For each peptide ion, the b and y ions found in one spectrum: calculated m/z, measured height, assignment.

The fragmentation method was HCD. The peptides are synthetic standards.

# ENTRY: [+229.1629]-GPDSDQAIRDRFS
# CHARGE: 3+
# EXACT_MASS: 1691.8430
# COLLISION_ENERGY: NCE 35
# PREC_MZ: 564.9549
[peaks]
(106.050,20) <y1>
(253.118,40) <y2>
(287.192,90) <b1>
(397.219,10) <y6²⁺>
(409.219,170) <y3>
(432.738,30) <y7²⁺>
(496.767,999) <y8²⁺>
(499.271,440) <b3>
(524.246,70) <y4>
(554.281,60) <y9²⁺>
(585.309,50) <b9²⁺>
(586.303,120) <b4>
(597.797,380) <y10²⁺>
(642.823,150) <b10²⁺>
(701.330,549) <b5>
(703.837,70) <y12²⁺>
(829.389,50) <b6>
(900.426,40) <b7>

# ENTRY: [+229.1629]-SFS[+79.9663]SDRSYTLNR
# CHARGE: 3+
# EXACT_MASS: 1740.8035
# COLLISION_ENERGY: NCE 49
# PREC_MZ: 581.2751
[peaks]
(175.119,999) <y1>
(289.162,190) <y2>
(317.202,480) <b1>
(402.246,200) <y3>
(455.249,120) <y7²⁺>
(464.271,140) <b2>
(503.294,320) <y4>
(666.357,180) <y5>
(753.389,290) <y6>

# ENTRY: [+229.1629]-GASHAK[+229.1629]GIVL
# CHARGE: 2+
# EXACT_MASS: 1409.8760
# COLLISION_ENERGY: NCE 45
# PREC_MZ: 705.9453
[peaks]
(287.192,350) <b1>
(358.229,529) <b2>
(445.261,749) <b3>
(505.811,440) <b6²⁺>
(534.322,819) <b7²⁺>
(582.320,999) <b4>
(590.864,300) <b8²⁺>
(653.357,659) <b5>
(758.534,210) <y5>
(829.571,110) <y6>

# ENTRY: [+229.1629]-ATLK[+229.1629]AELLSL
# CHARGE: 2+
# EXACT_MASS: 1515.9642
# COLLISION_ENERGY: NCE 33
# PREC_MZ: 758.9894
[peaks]
(219.134,50) <y2>
(301.207,110) <b1>
(332.218,10) <y3>
(402.255,50) <b2>
(472.321,80) <b5²⁺>
(515.339,40) <b3>
(536.842,659) <b6²⁺>
(593.384,829) <b7²⁺>
(649.926,999) <b8²⁺>
(693.442,460) <b9²⁺>
(872.597,10) <b4>
(943.634,10) <b5>
(1002.640,20) <y7>
(1072.677,20) <b6>
(1115.724,20) <y8>
(1185.761,20) <b7>
(1216.771,30) <y9>

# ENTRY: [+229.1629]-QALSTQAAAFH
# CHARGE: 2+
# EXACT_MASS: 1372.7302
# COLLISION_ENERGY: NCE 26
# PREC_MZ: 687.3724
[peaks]
(156.077,999) <y1>
(303.145,480) <y2>
(358.229,60) <b1>
(374.182,170) <y3>
(429.266,40) <b2>
(445.219,70) <y4>
(516.257,40) <y5>
(542.350,90) <b3>
(629.382,50) <b4>
(730.430,40) <b5>
(832.395,10) <y8>
(858.488,70) <b6>
(929.525,80) <b7>
(1000.562,130) <b8>
(1016.516,20) <y10>
(1071.600,290) <b9>
(1218.668,260) <b10>

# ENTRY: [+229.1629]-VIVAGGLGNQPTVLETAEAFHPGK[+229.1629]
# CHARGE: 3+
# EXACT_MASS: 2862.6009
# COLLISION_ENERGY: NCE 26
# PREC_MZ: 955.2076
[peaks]
(329.239,111) <b1>
(334.208,111) <y4²⁺>
(376.276,148) <y1>
(433.297,74) <y2>
(442.323,74) <b2>
(443.261,111) <y6²⁺>
(530.350,999) <y3>
(541.391,185) <b3>
(543.301,37) <y8²⁺>
(593.825,74) <y9²⁺>
(612.428,111) <b4>
(658.346,37) <y10²⁺>
(667.409,222) <y4>
(714.888,74) <y11²⁺>
(726.471,111) <b6>
(814.477,222) <y5>
(839.555,148) <b7>
(863.472,222) <y14²⁺>
(885.514,185) <y6>
(896.577,37) <b8>
(927.502,74) <y15²⁺>
(984.523,74) <y16²⁺>
(1010.620,74) <b9>
(1013.034,37) <y17²⁺>
(1014.557,148) <y7>
(1085.594,148) <y8>
(1126.597,148) <y20²⁺>
(1138.678,370) <b10>
(1162.116,74) <y21²⁺>
(1167.636,333) <b21²⁺>
(1186.642,111) <y9>
(1211.650,37) <y22²⁺>
(1428.768,37) <y11>

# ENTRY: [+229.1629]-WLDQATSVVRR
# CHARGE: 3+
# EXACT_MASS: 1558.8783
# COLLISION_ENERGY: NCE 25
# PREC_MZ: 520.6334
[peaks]
(175.119,285) <y1>
(458.770,999) <y8²⁺>
(644.361,714) <b3>
(693.391,428) <b10²⁺>
(772.419,143) <b4>

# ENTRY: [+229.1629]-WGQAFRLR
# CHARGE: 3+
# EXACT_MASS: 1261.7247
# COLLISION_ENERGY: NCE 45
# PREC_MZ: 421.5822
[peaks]
(175.119,999) <y1>
(222.656,20) <y3²⁺>
(288.203,360) <y2>
(296.190,20) <y4²⁺>
(331.708,20) <y5²⁺>
(395.738,20) <y6²⁺>
(416.250,390) <b1>
(424.248,80) <y7²⁺>
(444.304,10) <y3>
(473.271,569) <b2>
(591.373,20) <y4>
(601.330,270) <b3>
(662.410,30) <y5>
(672.367,60) <b4>
(847.490,70) <y7>

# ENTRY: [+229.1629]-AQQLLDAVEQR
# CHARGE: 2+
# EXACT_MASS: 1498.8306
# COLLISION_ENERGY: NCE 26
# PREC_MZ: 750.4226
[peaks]
(175.119,200) <y1>
(301.207,210) <b1>
(303.178,699) <y2>
(429.266,160) <b2>
(432.220,50) <y3>
(531.289,30) <y4>
(557.324,130) <b3>
(602.326,999) <y5>
(670.409,160) <b4>
(717.353,90) <y6>
(783.493,130) <b5>
(830.437,90) <y7>
(898.520,799) <b6>
(943.521,70) <y8>
(969.557,130) <b7>
(1068.625,160) <b8>
(1071.579,70) <y9>
(1197.668,320) <b9>
(1199.638,150) <y10>
(1325.726,60) <b10>

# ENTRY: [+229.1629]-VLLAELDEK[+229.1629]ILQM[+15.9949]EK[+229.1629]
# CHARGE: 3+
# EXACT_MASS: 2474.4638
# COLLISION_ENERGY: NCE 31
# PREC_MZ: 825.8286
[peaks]
(329.239,500) <b1>
(376.276,333) <y1>
(442.323,333) <b2>
(555.407,333) <b3>
(626.444,166) <b4>
(682.423,166) <y7²⁺>
(735.453,500) <b9²⁺>
(746.944,999) <y8²⁺>
(755.486,333) <b5>
(780.412,166) <y4>
(791.995,666) <b10²⁺>
(848.537,666) <b11²⁺>
(861.000,333) <y10²⁺>
(893.496,333) <y5>
(912.566,333) <b12²⁺>
(961.039,333) <y12²⁺>
(983.597,833) <b7>
(986.084,333) <b13²⁺>
(1017.581,333) <y13²⁺>
(1050.605,166) <b14²⁺>
(1074.124,500) <y14²⁺>